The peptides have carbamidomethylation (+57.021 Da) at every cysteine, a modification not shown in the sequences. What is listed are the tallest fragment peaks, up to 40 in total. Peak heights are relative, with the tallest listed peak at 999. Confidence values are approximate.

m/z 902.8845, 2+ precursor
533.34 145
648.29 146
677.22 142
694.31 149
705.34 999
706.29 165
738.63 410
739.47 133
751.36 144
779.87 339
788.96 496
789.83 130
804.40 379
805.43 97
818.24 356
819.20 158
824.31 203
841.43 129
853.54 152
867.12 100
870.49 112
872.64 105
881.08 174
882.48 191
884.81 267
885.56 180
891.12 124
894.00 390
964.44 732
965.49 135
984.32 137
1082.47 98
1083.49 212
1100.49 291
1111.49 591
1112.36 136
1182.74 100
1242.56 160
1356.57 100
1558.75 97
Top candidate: VFSDNMFCVGDETQR
ID confidence: near certain
Also possible: none close
Modifications: only the fixed ones
Precursor mass error: -0.6 ppm
Bond coverage: 10 of 14
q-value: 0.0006
Protein: Complement C1r subcomponent-like protein (C1RL, Q9NZP8)
Peptide ends: one end was not made by the enzyme
Labelled peaks: 533.34 y4+, 648.29 y5+, 677.22 b6-NH3+, 694.31 b6+, 705.34 y6+, 706.29 y6+ 13C, 779.87 y13++, 804.40 y7+, 805.43 y7+ 13C, 824.31 b7-NH3+, 841.43 b7+, 853.54 y14++, 894.00 precursor-H2O++, 964.44 y8+, 965.49 y8+ 13C, 984.32 b8-NH3+, 1082.47 b9-H2O+, 1083.49 b9-NH3+, 1100.49 b9+, 1111.49 y9+, 1112.36 y9+ 13C, 1242.56 y10+, 1356.57 y11+, 1558.75 y13+

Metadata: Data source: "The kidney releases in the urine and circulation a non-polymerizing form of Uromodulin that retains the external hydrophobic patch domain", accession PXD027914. Sampled organism(s): Homo sapiens. The protein sample was treated with trypsin for digestion. Tandem mass spectra were obtained by CID. The fragment scans are low resolution (about ±0.5 m/z).